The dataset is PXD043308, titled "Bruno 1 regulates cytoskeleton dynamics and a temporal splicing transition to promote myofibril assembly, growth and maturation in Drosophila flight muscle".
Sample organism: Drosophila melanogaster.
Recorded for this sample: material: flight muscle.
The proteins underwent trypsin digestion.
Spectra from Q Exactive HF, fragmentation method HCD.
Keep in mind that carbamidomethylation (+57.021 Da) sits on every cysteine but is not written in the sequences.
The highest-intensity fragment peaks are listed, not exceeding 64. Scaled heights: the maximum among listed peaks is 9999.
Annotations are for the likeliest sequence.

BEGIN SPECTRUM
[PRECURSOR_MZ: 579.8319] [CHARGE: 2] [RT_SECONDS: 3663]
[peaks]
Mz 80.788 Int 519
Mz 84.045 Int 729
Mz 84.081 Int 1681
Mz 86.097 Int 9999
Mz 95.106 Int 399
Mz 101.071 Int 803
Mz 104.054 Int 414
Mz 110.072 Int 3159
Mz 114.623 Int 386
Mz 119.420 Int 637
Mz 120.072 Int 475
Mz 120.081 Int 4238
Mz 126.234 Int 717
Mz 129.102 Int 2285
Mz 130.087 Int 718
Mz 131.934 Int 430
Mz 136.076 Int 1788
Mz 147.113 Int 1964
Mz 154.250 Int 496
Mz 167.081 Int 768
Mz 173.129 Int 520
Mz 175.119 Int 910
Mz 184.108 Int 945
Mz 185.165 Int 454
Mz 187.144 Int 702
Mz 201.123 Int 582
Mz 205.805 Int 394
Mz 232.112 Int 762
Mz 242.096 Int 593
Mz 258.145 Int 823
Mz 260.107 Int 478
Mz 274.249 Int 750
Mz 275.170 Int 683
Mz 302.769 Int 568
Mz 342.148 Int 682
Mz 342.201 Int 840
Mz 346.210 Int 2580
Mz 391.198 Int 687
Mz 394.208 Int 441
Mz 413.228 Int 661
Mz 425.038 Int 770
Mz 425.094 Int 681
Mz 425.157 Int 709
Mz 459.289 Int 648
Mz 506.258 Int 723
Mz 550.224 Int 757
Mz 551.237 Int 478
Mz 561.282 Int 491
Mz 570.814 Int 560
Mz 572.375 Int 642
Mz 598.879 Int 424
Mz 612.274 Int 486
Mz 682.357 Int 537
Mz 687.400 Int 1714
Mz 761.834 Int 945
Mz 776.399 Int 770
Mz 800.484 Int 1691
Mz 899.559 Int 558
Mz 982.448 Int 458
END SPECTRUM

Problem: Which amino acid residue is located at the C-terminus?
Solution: Residue: lysine (K).

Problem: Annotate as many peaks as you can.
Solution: y1 (147.113) | y2 (275.170) | y3 (346.210) | y4 (459.289) | y5 (572.375) | y6 (687.400) | y7 (800.484) | y8 (899.559) | b2 (260.107) | y1-H2O (129.102) | y1-NH3 (130.087) | y2-NH3 (258.145) | b2-H2O (242.096) | b3-NH3 (342.148) | b6-H2O (682.357) | a1 (101.071) | a2 (232.112) | int. LDL (342.201) | imm Q-NH3 (84.045) | imm K-NH3 (84.081) | imm L/I (86.097) | imm M (104.054)

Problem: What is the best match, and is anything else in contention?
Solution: {"QMVLDLIAQK": "99%"}

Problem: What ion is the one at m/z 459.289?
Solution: m/z 459.289, ion y4, the last 4 residues (IAQK), charge 1+.

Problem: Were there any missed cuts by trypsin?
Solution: Missed cleavages: none.

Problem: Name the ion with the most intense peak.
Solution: The ion imm L/I gives the peak at m/z 86.097; it corresponds to the immonium ion of leucine or isoleucine.